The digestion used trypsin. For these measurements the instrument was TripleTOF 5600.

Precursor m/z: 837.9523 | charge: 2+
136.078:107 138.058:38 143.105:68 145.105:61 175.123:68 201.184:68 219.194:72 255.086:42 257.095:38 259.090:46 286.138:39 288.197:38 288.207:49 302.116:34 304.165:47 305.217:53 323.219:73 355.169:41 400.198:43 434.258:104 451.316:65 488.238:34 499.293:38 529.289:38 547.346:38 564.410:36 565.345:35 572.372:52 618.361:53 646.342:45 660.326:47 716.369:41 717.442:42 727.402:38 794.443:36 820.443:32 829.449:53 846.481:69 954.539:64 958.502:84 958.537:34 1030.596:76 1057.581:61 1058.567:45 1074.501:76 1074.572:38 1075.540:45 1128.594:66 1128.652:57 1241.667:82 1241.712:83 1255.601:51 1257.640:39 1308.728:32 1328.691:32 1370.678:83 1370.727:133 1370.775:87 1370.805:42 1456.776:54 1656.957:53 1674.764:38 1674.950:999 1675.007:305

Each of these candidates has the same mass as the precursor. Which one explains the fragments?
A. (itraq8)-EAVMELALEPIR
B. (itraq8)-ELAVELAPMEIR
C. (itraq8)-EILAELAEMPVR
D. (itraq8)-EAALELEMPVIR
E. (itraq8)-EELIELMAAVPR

B; (itraq8)-ELAVELAPMEIR.

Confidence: 99%
Fragment annotation:
175.123 → y1
288.207 → y2
305.217 → intact tag
434.258 → b1
529.289 → y9++
547.346 → b2
618.361 → b3
716.369 → y6
717.442 → b4
829.449 → y7
846.481 → b5
958.502 → y8
1030.596 → b7
1057.581 → y9
1058.567 → y9 iso1
1128.594 → y10
1241.712 → y11
1674.950 → prec